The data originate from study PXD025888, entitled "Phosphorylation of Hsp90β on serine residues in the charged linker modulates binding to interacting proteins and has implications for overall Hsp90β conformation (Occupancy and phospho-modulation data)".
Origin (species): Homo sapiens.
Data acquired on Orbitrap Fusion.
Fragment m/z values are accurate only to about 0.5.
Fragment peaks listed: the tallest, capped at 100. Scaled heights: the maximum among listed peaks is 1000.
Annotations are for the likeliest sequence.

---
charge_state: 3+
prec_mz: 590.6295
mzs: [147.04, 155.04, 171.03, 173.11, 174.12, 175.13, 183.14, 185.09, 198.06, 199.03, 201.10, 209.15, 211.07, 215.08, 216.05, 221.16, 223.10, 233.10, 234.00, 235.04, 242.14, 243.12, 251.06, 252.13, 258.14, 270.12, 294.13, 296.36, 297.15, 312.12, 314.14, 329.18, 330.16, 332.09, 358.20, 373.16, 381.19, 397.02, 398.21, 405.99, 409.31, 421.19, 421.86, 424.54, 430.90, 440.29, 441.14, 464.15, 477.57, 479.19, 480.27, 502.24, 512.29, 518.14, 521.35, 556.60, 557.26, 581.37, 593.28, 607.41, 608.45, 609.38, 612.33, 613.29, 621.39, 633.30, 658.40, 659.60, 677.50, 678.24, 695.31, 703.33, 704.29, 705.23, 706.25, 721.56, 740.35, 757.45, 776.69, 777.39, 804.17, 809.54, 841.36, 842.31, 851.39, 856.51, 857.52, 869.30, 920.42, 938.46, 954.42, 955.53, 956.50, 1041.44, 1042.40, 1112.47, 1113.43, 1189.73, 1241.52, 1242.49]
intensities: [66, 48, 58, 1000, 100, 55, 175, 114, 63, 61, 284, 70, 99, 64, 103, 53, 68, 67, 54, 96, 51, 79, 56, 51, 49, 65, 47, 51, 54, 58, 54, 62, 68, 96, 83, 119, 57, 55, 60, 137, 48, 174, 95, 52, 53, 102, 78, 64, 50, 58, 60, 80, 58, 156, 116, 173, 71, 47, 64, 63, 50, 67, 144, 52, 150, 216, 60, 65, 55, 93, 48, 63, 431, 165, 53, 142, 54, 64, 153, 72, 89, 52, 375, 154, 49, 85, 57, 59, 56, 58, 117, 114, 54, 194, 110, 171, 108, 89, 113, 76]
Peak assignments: {"a2+": 173.11, "y6+": 704.29, "y7+": 841.36, "b2+": 201.10, "y5+": 633.30, "y9+": 1041.44, "b2-H2O+": 183.14, "y7++": 421.19, "y10++": 556.60, "y10+": 1112.47, "y6+ isotope": 705.23, "y7+ isotope": 842.31, "y11++": 621.39, "y11-H2O++": 612.33, "y13++": 721.56, "y3+": 373.16, "y8+": 954.42, "y9++": 521.35, "y1+": 185.09, "y11+": 1241.52, "y9+ isotope": 1042.40, "y10+ isotope": 1113.43, "y12++": 678.24, "y4+": 502.24, "y11+ isotope": 1242.49, "b3+": 329.18, "b4-H2O+": 398.21, "b6+": 658.40, "b3-NH3+": 312.12}
Shortlist:
1. SLQSLEASLHAMESTR(+10.01): 99%
Modified residues: a heavy SILAC label on R16 | Elemental formula: C66[13C]6H122N18[15N]4O27S | Precursor error: +0.8 ppm | Intensity explained: 52% | Source protein: Structural maintenance of chromosomes protein 3 (SMC3, Q9UQE7) | Protein positions: 759-774 | Species: Homo sapiens | Neutral mass: 1768.867 Da | Stretches of unproven order: S1-L2, S14-T15